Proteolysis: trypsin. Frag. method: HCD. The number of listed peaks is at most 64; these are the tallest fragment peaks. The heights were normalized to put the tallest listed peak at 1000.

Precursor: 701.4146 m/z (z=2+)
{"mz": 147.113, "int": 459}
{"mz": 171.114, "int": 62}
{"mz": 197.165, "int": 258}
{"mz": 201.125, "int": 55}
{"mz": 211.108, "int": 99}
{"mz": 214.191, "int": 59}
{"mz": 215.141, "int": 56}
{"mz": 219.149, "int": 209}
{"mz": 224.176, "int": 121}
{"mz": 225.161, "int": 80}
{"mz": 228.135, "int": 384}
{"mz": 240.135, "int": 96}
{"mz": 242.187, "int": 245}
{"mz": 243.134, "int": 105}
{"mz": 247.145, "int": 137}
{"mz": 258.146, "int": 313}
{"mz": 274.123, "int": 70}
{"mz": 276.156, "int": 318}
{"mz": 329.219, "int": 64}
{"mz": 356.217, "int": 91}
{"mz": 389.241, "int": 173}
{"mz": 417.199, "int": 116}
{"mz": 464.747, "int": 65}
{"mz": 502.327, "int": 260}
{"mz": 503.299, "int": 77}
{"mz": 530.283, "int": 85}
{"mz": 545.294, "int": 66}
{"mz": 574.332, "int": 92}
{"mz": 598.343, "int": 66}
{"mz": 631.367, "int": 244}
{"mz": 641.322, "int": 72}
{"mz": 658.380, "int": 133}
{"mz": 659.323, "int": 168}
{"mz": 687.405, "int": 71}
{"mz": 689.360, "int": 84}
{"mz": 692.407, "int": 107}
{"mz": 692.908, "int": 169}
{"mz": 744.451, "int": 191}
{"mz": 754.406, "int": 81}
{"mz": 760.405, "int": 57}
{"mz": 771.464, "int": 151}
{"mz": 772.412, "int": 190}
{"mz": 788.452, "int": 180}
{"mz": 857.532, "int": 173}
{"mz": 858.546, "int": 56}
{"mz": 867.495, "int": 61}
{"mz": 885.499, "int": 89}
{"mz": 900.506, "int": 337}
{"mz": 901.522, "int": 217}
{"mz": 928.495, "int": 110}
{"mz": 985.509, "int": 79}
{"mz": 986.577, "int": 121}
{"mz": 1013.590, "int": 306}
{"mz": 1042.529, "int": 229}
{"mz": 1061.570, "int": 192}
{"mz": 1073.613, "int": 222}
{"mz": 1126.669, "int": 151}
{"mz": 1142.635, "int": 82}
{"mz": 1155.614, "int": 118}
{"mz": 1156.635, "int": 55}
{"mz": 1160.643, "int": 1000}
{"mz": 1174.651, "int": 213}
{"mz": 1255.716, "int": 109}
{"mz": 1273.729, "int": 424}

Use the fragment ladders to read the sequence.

The 2+ precursor at m/z 701.4146 corresponds to a neutral mass of 1400.815 Da.

From the C-terminus, the y series, with water plus one proton (19.018) as its origin:
y1 147.113: +128.095 = K
y2 276.156: +129.043 = E
y3 389.241: +113.085 = L/I
y4 502.327: +113.086 = L/I
y5 631.367: +129.040 = E
y6 744.451: +113.084 = L/I
y7 857.532: +113.081 = L/I
y8 986.577: +129.045 = E
y9 1073.613: +87.036 = S
y10 1160.643: +87.030 = S
y11 1273.729: +113.086 = L/I
Gap from the last y ion to MH+: 128.09 = K

Reading from the N-terminal end, the b series starts at a proton (1.007):
b2 242.187: +241.180 = possibly K + L/I (order not shown)
b3 329.219: +87.032 = S
b5 545.294: +216.075 = possibly D + T, or E + S (order not shown)
b6 658.380: +113.086 = L/I
b7 771.464: +113.084 = L/I
b8 900.506: +129.042 = E
b9 1013.590: +113.084 = L/I
b10 1126.669: +113.079 = L/I
b11 1255.716: +129.047 = E
Remaining mass between the last b ion and MH+ - H2O: 128.10 = K

KLSSELIELLEK is the matched peptide, and its calculated mass is 1400.813 Da. Caveat: nothing in these steps tells L from I.

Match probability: 99%
Ions assigned: y10 = 1160.643, y1 = 147.113, y11 = 1273.729, b8 = 900.506, y2 = 276.156, y2-H2O = 258.146, b9 = 1013.590, y4 = 502.327, b2 = 242.187, y5 = 631.367, y9 = 1073.613, y6 = 744.451, y7 = 857.532, y3 = 389.241, p-NH3²⁺ = 692.908, b7 = 771.464, b10 = 1126.669, b6 = 658.380, y8 = 986.577, b2-H2O = 224.176, internal LSSE = 417.199, b11 = 1255.716, p-H2O²⁺ = 692.407, internal EL = 243.134, internal ELI = 356.217, y10-H2O = 1142.635, b2-NH3 = 225.161, b5 = 545.294, b3 = 329.219, a2 = 214.191, internal EL-CO = 215.141, internal LS = 201.125
Probable co-eluting peptide: FVLGGPAADAGLTGR, charge 2, m/z 701.38; its peaks: b2 = 247.145, y6 = 574.332, y7 = 689.360, y11 = 985.509, y12 = 1042.529, y13 = 1155.614